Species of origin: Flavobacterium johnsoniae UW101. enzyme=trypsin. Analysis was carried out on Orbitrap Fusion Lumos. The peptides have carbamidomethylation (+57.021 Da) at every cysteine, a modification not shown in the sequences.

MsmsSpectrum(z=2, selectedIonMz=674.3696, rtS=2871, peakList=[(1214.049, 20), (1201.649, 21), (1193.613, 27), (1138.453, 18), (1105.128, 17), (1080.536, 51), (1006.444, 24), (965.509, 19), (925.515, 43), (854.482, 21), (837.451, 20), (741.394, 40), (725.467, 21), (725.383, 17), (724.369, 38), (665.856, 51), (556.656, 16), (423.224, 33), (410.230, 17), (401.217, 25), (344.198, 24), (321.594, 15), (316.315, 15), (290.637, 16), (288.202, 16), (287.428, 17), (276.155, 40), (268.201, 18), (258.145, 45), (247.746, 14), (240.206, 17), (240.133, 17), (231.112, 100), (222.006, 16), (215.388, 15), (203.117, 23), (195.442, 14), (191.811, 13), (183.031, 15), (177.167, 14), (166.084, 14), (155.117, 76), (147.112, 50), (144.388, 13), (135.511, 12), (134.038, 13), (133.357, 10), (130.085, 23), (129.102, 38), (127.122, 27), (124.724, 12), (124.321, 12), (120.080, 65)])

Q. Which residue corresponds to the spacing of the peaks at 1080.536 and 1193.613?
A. For a gap of 113.077, the match is leucine or isoleucine (L/I), with residue mass 113.084.

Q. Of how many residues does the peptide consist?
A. Length: 11 residues.

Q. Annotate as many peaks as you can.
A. 147.112 y1+ | 276.155 y2+ | 423.224 y3+ | 965.509 y8+ | 1080.536 y9+ | 1193.613 y10+ | 155.117 b1+ | 268.201 b2+ | 741.394 b6+ | 854.482 b7+ | 925.515 b8+ | 129.102 y1-H2O+ | 130.085 y1-NH3+ | 258.145 y2-H2O+ | 724.369 b6-NH3+ | 837.451 b7-NH3+ | 127.122 a1+ | 240.206 a2+ | 665.856 parent-NH3++ | 120.080 imm(F)

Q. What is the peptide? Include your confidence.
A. [Delta:H(2)C(2)]-KLDMLNLAFEK 90%

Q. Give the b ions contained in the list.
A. b1, b2, b6, b7 and b8.